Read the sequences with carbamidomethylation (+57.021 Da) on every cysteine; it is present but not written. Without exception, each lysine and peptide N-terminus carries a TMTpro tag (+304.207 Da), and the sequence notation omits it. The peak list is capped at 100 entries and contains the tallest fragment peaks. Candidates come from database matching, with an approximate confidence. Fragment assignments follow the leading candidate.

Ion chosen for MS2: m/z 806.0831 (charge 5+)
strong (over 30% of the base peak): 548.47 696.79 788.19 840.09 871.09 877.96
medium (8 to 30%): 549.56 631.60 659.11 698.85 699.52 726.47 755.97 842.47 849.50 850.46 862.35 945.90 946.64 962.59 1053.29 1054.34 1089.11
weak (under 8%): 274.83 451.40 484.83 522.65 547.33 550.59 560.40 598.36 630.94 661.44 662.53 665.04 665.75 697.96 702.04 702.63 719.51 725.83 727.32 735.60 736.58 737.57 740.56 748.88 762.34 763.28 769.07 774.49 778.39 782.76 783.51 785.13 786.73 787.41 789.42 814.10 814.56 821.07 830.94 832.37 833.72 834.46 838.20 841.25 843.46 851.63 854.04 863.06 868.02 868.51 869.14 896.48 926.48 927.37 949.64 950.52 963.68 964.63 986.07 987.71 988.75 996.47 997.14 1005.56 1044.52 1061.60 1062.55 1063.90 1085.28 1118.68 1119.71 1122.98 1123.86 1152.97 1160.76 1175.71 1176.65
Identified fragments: [(451.40, "y1 +K"), (548.47, "y2 +P"), (661.44, "y3 +L"), (698.85, "y10^2"), (755.97, "y11^2 +L"), (862.35, "y14^2 +GGV"), (726.47, "b7^2"), (945.90, "b12^2"), (1053.29, "b14^2 +TI"), (1089.11, "b15^2 +A"), (549.56, "y2 13C"), (662.53, "y3 13C")]
Putative IDs:
1) NDEELNKLLGGVTIAQGGVLPNIQAVLLPK - 0.99
Elemental formula: C163[13C]21H312N40[15N]6O52
Intensity explained: 24%
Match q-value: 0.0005

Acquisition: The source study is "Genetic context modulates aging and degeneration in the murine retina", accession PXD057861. The sample was obtained from Mus musculus. The sample: material: retina; mixed conditions: nine mouse strains at 4, 12 and 18 months, both sexes, plus pooled carrier channel. Proteolysis: trypsin. Spectra were acquired by CID fragmentation; the instrument was Orbitrap Eclipse. Expect fragment mass errors of up to 0.5 m/z.